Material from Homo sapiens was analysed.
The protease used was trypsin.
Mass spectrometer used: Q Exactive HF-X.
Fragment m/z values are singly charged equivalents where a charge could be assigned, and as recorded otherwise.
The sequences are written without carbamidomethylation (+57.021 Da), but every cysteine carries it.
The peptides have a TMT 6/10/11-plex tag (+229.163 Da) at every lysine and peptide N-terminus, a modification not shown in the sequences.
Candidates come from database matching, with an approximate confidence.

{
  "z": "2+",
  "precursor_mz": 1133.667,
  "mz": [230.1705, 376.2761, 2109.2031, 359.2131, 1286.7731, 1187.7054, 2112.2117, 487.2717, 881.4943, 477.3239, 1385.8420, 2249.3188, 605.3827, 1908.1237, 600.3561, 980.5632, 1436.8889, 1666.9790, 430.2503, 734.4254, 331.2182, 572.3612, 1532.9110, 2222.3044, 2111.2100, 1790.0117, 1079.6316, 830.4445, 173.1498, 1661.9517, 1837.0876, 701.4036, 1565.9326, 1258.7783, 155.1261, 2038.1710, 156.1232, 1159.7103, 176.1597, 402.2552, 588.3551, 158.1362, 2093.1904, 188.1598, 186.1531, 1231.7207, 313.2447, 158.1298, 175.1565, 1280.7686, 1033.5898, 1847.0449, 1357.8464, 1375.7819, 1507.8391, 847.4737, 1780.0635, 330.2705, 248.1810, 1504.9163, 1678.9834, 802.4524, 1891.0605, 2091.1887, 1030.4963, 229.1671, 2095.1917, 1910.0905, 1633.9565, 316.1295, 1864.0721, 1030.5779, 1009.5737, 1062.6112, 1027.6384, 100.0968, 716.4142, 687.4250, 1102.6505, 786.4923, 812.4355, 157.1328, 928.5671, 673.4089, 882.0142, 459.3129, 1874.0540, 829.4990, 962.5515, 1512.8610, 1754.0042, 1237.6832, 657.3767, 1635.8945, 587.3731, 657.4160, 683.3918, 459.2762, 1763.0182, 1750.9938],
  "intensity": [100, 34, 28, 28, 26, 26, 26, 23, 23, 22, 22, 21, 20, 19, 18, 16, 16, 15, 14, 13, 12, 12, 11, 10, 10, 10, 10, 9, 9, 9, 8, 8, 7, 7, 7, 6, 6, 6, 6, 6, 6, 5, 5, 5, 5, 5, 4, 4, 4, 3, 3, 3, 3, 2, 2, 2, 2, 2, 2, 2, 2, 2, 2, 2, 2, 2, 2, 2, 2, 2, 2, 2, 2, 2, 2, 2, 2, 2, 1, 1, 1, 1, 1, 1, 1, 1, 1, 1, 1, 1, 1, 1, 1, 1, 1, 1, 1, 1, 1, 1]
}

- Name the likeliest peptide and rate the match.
  1. EAGITEKVVFEQTK	very strong, 99%

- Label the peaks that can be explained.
  230.1705,tag ion
376.2761,y1
359.2131,b1
1286.7731,b8
1187.7054,b7
487.2717,b3
881.4943,y5
477.3239,y2
1385.8420,b9
605.3827,y3
1908.1237,y13
600.3561,b4
980.5632,y6
1436.8889,y8
1666.9790,y10
430.2503,b2
734.4254,y4
331.2182,a1
572.3612,a4
1532.9110,b10
1790.0117,b12
1079.6316,y7
830.4445,b6
1661.9517,b11
1837.0876,y12
701.4036,b5
1565.9326,y9
1258.7783,a8
1159.7103,a7
402.2552,a2
588.3551,y3-NH3
1357.8464,a9
1780.0635,y11
1504.9163,a10
802.4524,a6
1891.0605,b13
1633.9565,a11
1062.6112,y7-NH3
716.4142,y4-H2O
687.4250,internal TEKV
812.4355,b6-H2O
673.4089,a5
882.0142,y11-NH3++
459.3129,y2-H2O
962.5515,y6-H2O
587.3731,y3-H2O
683.3918,b5-H2O
459.2762,a3